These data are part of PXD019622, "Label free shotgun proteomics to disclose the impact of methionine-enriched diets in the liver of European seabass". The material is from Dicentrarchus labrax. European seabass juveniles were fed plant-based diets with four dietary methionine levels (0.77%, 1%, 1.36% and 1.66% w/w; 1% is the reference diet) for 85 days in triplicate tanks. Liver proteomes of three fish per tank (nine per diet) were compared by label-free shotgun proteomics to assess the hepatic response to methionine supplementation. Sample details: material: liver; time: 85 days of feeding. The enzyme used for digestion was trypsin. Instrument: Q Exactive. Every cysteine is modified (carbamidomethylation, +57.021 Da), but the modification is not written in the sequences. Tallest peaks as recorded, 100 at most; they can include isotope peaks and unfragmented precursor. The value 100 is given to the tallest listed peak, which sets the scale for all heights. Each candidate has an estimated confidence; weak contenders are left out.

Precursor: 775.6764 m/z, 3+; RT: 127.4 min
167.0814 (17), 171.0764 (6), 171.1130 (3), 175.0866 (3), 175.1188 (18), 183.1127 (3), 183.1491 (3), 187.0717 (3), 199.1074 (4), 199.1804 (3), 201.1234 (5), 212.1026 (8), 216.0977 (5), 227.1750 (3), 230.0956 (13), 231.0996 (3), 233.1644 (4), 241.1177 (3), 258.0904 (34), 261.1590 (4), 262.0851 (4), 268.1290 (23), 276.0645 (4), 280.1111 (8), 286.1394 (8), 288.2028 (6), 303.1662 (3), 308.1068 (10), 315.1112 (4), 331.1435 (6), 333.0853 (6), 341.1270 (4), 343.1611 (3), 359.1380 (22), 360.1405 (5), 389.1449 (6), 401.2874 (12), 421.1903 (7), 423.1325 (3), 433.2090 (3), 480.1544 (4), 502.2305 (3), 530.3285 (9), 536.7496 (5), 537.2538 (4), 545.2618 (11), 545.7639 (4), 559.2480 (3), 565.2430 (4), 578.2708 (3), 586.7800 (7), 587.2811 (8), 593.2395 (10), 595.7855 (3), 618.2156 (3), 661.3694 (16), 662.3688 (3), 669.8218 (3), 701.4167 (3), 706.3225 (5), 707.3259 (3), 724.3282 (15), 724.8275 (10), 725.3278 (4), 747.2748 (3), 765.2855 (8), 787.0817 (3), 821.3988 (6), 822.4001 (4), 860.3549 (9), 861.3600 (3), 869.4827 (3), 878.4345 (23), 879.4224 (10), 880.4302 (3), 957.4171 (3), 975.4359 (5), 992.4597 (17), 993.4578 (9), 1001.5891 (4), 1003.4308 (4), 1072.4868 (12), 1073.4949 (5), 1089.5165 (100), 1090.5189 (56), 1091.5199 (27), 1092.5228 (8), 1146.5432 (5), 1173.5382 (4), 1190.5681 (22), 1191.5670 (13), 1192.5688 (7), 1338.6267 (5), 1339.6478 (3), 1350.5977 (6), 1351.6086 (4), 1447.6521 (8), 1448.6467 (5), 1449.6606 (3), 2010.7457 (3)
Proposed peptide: GDLGDCFLPCTPNGCMELIR
How sure: 99%
Mods: only the fixed ones
Theoretical neutral mass: 2324.0058 Da
Matched intensity: 79%
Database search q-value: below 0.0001
What each peak is: [(171.1130, "int(LG)"), (175.1188, "y1"), (199.1074, "int(TP)"), (199.1804, "int(LI-CO)"), (212.1026, "int(PN)"), (227.1750, "int(LI)"), (230.0956, "int(PC-CO)"), (231.0996, "int(PC-CO) 13C"), (233.1644, "int(FL-CO)"), (258.0904, "int(PC)"), (261.1590, "int(FL)"), (262.0851, "int(CT)"), (268.1290, "b3-H2O"), (276.0645, "int(DC)"), (280.1111, "int(CF-CO)"), (286.1394, "b3"), (288.2028, "y2"), (308.1068, "int(CF)"), (333.0853, "int(GDC)"), (341.1270, "int(PCT-H2O)"), (343.1611, "b4"), (359.1380, "int(PCT)"), (360.1405, "int(PCT) 13C"), (401.2874, "y3"), (421.1903, "int(CFL)"), (423.1325, "int(DCF)"), (480.1544, "int(GDCF)"), (530.3285, "y4"), (536.7496, "y9-NH3 2+"), (537.2538, "y9-NH3 2+ 13C"), (545.2618, "y9 2+"), (545.7639, "y9 2+ 13C"), (586.7800, "y10-H2O 2+"), (587.2811, "y10-H2O 2+ 13C"), (595.7855, "y10 2+"), (618.2156, "b6"), (661.3694, "y5"), (662.3688, "y5 13C"), (724.3282, "y12 2+"), (724.8275, "y12 2+ 13C"), (725.3278, "y12 2+ 13C2"), (747.2748, "b7-H2O"), (765.2855, "b7"), (821.3988, "y6"), (822.4001, "y6 13C"), (860.3549, "b8-H2O"), (861.3600, "b8-H2O 13C"), (957.4171, "b9-H2O"), (992.4597, "y8"), (993.4578, "y8 13C"), (1072.4868, "y9-NH3"), (1073.4949, "y9-NH3 13C"), (1089.5165, "y9"), (1090.5189, "y9 13C"), (1091.5199, "y9 13C2"), (1092.5228, "y9 13C3"), (1173.5382, "y10-NH3"), (1190.5681, "y10"), (1191.5670, "y10 13C"), (1192.5688, "y10 13C2"), (1350.5977, "y11"), (1351.6086, "y11 13C"), (1447.6521, "y12"), (1448.6467, "y12 13C"), (1449.6606, "y12 13C2")]